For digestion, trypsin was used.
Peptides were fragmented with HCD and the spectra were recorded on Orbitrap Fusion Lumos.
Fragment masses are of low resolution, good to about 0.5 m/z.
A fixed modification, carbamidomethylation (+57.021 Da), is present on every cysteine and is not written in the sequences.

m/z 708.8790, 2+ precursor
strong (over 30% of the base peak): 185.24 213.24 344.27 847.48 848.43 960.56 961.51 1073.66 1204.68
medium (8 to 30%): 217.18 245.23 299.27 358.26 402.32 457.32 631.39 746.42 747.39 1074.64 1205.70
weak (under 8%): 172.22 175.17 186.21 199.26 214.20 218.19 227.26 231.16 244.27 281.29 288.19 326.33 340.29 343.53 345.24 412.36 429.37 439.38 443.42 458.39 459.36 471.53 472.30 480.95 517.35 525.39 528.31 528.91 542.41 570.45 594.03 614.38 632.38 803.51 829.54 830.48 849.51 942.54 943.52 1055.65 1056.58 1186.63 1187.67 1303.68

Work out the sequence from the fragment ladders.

Precursor (2+) at m/z 708.8790: neutral mass 1415.743 Da.

We read the y series from the C-terminus, starting from water plus a proton (19.018):
y1 175.17: +156.15 = R
y2 288.19: +113.02 = L/I
y3 402.32: +114.13 = N
y4 517.35: +115.03 = D
y5 631.39: +114.04 = N
y6 746.42: +115.03 = D
y7 847.48: +101.06 = T
y8 960.56: +113.08 = L/I
y9 1073.66: +113.10 = L/I
y10 1204.68: +131.02 = M
y11 1303.68: +99.00 = V
Last y ion to MH+: 113.07 = L/I

b-ion series, N-terminus onward, starting at 1.007 (a proton):
b2 213.24: +212.23 = perhaps D + P, or L/I + V (order unknown)
b3 344.27: +131.03 = M
b4 457.32: +113.05 = L/I
b5 570.45: +113.13 = L/I

The peptide that matches is LVMLLTDNDNIR, with a calculated mass of 1415.744 Da. These steps cannot tell L from I.

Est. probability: 0.99
Fragment ions:
m/z 175.17: y1+
m/z 288.19: y2+
m/z 402.32: y3+
m/z 517.35: y4+
m/z 631.39: y5+
m/z 746.42: y6+
m/z 847.48: y7+
m/z 960.56: y8+
m/z 480.95: y8++
m/z 1073.66: y9+
m/z 1204.68: y10+
m/z 1303.68: y11+
m/z 213.24: b2+
m/z 344.27: b3+
m/z 457.32: b4+
m/z 570.45: b5+
m/z 614.38: y5-NH3+
m/z 829.54: y7-H2O+
m/z 830.48: y7-NH3+
m/z 942.54: y8-H2O+
m/z 1055.65: y9-H2O+
m/z 528.31: y9-H2O++
m/z 1186.63: y10-H2O+
m/z 1187.67: y10-NH3+
m/z 326.33: b3-H2O+
m/z 439.38: b4-H2O+
m/z 185.24: a2+
m/z 429.37: a4+
m/z 542.41: a5+
m/z 458.39: b4+ isotope
m/z 632.38: y5+ isotope
m/z 747.39: y6+ isotope
m/z 848.43: y7+ isotope
m/z 961.51: y8+ isotope
m/z 1074.64: y9+ isotope
m/z 1205.70: y10+ isotope